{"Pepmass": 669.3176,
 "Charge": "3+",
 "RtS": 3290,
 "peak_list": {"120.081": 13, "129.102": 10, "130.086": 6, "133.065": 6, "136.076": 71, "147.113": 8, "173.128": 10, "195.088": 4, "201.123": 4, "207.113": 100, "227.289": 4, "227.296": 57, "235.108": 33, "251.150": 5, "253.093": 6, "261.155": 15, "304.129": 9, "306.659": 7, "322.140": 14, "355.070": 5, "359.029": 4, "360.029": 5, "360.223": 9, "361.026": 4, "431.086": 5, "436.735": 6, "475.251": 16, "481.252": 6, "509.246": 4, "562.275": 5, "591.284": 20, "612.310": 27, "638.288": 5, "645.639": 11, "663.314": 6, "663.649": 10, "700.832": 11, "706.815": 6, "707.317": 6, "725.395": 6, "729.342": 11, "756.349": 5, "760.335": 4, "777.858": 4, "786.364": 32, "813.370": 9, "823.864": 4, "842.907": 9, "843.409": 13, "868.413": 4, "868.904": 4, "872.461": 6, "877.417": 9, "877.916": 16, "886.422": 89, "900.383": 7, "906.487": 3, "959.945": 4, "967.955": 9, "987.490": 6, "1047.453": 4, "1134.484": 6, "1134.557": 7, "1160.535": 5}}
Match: AYSLNGHEFDFIHDVNK 0.99
Elemental formula: C91H128N24O28
Protein: Lactadherin (MFGE8, Q08431)
Position in protein: 161-177
Species: Homo sapiens
Precursor neutral mass: 2004.931 Da
Residues whose order the peaks leave open: H7-E8
Explained peaks: [(147.113, "y1+"), (261.155, "y2+"), (360.223, "y3+"), (475.251, "y4+"), (612.310, "y5+"), (306.659, "y5++"), (725.395, "y6+"), (872.461, "y7+"), (436.735, "y7++"), (987.490, "y8+"), (1134.557, "y9+"), (700.832, "y11++"), (729.342, "y12++"), (786.364, "y13++"), (842.907, "y14++"), (562.275, "y14+++"), (886.422, "y15++"), (591.284, "y15+++"), (967.955, "y16++"), (645.639, "y16+++"), (235.108, "b2+"), (322.140, "b3+"), (1134.484, "b10+"), (823.864, "b14++"), (129.102, "y1-H2O+"), (130.086, "y1-NH3+"), (777.858, "y13-NH3++"), (877.417, "y15-H2O++"), (877.916, "y15-NH3++"), (304.129, "b3-H2O+"), (207.113, "a2+"), (663.314, "parent-H2O+++"), (663.649, "parent-NH3+++"), (173.128, "internal SL-CO"), (195.088, "internal GH"), (201.123, "internal SL"), (251.150, "internal IH"), (253.093, "internal HD"), (120.081, "F immonium"), (136.076, "Y immonium"), (843.409, "y14++ iso1")]

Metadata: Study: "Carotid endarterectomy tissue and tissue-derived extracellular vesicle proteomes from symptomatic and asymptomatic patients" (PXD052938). Species sampled: Homo sapiens. The enzyme used for digestion was trypsin. The mass spectrometer used was Orbitrap Exploris 480, with HCD as the fragmentation method.